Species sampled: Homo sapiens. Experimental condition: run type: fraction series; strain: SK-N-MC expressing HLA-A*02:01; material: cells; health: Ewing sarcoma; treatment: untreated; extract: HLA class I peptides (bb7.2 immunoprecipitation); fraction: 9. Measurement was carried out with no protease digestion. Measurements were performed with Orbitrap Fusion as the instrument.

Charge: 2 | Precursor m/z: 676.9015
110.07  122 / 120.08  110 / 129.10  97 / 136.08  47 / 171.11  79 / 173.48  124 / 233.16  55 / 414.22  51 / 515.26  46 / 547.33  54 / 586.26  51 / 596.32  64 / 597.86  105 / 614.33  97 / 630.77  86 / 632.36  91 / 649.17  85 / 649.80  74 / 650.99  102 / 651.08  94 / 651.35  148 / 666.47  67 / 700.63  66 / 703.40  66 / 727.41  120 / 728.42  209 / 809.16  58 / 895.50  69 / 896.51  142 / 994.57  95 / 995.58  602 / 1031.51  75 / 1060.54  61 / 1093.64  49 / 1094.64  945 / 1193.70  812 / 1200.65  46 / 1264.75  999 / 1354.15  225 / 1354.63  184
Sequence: YLHTVIPAVVVAA
Reliability: 90%
Mods: none | Molecular formula: C65H105N15O16 | Mass error: +1.5 ppm | Bond coverage: 7 of 12 | Precursor neutral mass: 1351.788 Da
Assigned peaks:
mz,ion
110.07,immonium H
136.08,immonium Y
414.22,b3
515.26,b4
547.33,b10 2+
596.32,b5-H2O
614.33,b5
727.41,b6
895.50,b8
994.57,b9
1093.64,b10